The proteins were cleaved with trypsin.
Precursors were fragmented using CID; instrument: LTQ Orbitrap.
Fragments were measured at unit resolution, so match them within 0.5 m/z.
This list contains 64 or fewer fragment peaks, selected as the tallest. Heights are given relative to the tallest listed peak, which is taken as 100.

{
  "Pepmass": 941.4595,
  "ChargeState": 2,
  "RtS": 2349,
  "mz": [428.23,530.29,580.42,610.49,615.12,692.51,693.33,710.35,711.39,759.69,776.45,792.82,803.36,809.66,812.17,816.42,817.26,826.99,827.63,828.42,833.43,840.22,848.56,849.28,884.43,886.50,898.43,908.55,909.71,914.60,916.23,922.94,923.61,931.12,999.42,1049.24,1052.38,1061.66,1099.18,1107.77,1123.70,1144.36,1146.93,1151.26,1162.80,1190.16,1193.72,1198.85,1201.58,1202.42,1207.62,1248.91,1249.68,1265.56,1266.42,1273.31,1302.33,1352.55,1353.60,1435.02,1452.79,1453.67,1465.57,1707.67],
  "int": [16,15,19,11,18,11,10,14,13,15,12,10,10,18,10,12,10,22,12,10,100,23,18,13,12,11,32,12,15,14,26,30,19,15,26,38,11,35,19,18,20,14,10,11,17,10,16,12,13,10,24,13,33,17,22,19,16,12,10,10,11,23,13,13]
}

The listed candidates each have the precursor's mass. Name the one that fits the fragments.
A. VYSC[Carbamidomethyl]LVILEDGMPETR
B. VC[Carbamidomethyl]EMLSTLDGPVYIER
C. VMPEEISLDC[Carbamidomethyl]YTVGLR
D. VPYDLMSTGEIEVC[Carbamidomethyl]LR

Option B. How many b and y ions does each candidate match? 3 for A, 11 for B, 1 for C and 2 for D.

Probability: 99%
Peak identities: 580.42 y(4), 776.45 y(6), 833.43 y(7), 1061.66 y(9), 1162.80 y(10), 1249.68 y(11), 812.17 y(14)^2+, 1049.24 b(9), 1465.57 b(13), 1707.67 b(15), 816.42 y(7)-NH3, 803.36 b(7)-H2O, 692.51 a(6)